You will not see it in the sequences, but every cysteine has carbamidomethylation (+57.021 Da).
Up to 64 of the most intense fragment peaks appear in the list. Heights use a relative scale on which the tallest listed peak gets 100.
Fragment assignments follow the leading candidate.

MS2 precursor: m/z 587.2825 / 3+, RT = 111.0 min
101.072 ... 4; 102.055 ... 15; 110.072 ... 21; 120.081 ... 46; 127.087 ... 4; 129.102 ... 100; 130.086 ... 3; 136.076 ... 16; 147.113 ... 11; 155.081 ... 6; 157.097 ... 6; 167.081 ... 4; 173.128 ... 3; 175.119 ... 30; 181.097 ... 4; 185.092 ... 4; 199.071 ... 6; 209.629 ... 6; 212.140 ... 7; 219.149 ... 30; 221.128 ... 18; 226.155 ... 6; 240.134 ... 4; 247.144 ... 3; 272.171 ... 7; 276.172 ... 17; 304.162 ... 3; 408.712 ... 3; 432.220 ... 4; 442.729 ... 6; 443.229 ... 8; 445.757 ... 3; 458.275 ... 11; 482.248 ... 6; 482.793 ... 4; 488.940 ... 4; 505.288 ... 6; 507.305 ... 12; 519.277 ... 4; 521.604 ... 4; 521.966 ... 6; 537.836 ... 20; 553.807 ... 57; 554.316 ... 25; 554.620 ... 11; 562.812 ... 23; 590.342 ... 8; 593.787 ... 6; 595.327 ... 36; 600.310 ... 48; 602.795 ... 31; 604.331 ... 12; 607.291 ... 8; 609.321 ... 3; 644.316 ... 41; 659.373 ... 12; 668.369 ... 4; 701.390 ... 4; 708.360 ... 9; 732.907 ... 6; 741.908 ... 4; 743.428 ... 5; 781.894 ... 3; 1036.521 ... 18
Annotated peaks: 175.119: y1 +R, 304.162: y2 +E, 181.097: y3^2 +G, 432.220: y4 +A, 600.310: y6 +PA, 602.795: y11^2, 247.144: b2 +VF, 553.807: y11-98^2, 593.787: y11-18^2, 644.316: y12-98^2, 708.360: y13-98^2, 781.894: y14-98^2, 458.275: b4-98, 219.149: a2, 554.620: p-98^3, 127.087: internal PG-28, 155.081: internal PG, 240.134: internal PAA, 276.172: internal FK, 102.055: immonium E, 120.081: immonium F
Peptide matches:
1. VFKT(ph)PGLRT(ph)PAAGER - 99%
Molecular formula: C71H120N22O26P2 | Calculated monoisotopic mass: 1758.8219 Da | Precursor error: +2.1 ppm | Bond coverage: 7 of 14 | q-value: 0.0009 | Protein: Borealin (CDCA8, Q53HL2) | Location: 196-210 | Residues the ladder does not order: V1-F2, K3-T4, P5-T9, P10-A11

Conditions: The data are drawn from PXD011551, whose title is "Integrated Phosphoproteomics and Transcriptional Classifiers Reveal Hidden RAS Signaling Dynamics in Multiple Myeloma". The analysed material came from Homo sapiens. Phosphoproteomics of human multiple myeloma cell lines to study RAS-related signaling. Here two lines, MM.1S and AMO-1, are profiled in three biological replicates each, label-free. Sample conditions: health: multiple myeloma; strain: MM.1S; extract: phosphopeptide enrichment (Fe3+-IMAC). The protein sample was treated with trypsin for digestion. The spectra come from Q Exactive Plus, and fragmentation was by HCD.